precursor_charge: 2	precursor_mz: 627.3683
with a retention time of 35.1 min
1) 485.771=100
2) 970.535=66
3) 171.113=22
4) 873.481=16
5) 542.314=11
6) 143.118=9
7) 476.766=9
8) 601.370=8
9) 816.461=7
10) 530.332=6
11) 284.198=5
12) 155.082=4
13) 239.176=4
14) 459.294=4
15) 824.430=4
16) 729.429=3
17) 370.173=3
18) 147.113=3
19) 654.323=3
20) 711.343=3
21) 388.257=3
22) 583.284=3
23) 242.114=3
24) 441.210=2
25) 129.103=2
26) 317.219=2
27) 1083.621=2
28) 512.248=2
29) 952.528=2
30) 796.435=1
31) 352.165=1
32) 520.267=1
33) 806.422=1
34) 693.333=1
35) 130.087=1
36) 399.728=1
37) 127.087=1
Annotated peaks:
- 147.113: y1 +K
- 317.219: y3 +GL
- 388.257: y4 +A
- 459.294: y5 +A
- 530.332: y6 +A
- 601.370: y7 +A
- 729.429: y8 +Q
- 816.461: y9 +S
- 873.481: y10 +G
- 970.535: y11 +P
- 485.771: y11 2+
- 1083.621: y12 +I
- 542.314: y12 2+
- 171.113: b2 +AV
- 284.198: b3 +I
- 129.103: y1-H2O
- 130.087: y1-NH3
- 399.728: y9-H2O 2+
- 952.528: y11-H2O
- 476.766: y11-H2O 2+
- 143.118: a2
- 127.087: int. PG-CO
- 155.082: int. PG
- 242.114: int. PGS
- 370.173: int. PGSQ
- 441.210: int. PGSQA
- 512.248: int. PGSQAA
Top candidate: AVIPGSQAAAAGLK - confident, 99%
Formula: C55H96N16O17
Calculated mass: 1252.7139 Da
Mass error: +6.5 ppm
Cleavages seen: 11 of 13
Protein match: Rhophilin-1 (RHPN1, Q8TCX5)
Protein positions: 537-550
Species: Homo sapiens
Observed mass: 1252.722 Da

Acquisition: The analysed material came from Homo sapiens. Acquired with HCD fragmentation.